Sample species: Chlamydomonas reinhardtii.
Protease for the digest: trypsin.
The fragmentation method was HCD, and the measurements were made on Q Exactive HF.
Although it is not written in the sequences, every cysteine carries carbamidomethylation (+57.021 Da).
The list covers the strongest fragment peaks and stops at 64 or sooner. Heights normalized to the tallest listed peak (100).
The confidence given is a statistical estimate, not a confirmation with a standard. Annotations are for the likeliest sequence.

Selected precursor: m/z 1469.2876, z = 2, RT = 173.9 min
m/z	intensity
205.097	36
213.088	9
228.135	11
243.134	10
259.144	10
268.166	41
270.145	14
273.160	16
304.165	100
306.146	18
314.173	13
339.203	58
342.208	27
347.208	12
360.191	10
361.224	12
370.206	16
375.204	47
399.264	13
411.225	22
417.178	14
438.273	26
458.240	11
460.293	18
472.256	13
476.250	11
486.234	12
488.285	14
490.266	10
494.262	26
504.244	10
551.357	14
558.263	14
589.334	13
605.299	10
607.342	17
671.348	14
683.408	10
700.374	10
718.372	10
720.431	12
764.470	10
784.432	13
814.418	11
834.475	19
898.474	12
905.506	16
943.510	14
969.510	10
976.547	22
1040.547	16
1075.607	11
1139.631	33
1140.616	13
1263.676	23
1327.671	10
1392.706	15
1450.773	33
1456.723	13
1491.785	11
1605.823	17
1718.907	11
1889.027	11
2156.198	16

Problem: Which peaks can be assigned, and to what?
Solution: y3 (411.225); y4 (558.263); y5 (671.348); y6 (784.432); y7 (898.474); y8 (969.510); y9 (1040.547); y10 (1139.631); y12 (1327.671); y13 (1456.723); b2 (205.097); b3 (304.165); b4 (375.204); b5 (488.285); b7 (718.372); y4-CH4SO (494.262); y5-CH4SO (607.342); y6-CH4SO (720.431); y7-CH4SO (834.475); y8-CH4SO (905.506); y9-CH4SO (976.547); y12-CH4SO (1263.676); y14-CH4SO (1491.785); y16-CH4SO (1718.907); y18-CH4SO (1889.027); b7-H2O (700.374); a4 (347.208); a5 (460.293); int. PAV (268.166); int. TPA (270.145); int. ALE (314.173); int. PAVA (339.203); int. VEGM (417.178); int. PAVAV (438.273); int. PAVAVL (551.357)

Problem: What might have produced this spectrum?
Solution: GFVALETPAVAVLNVEGMVAANLLM[Oxidation]YTK - 99%

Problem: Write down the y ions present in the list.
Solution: y3, y4, y5, y6, y7, y8, y9, y10, y12 and y13.

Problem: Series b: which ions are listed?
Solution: b2, b3, b4, b5 and b7.

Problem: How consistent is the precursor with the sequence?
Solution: The mass error is +7.3 ppm, as the calculated m/z is 1469.2768.

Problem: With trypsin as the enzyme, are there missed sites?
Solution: None.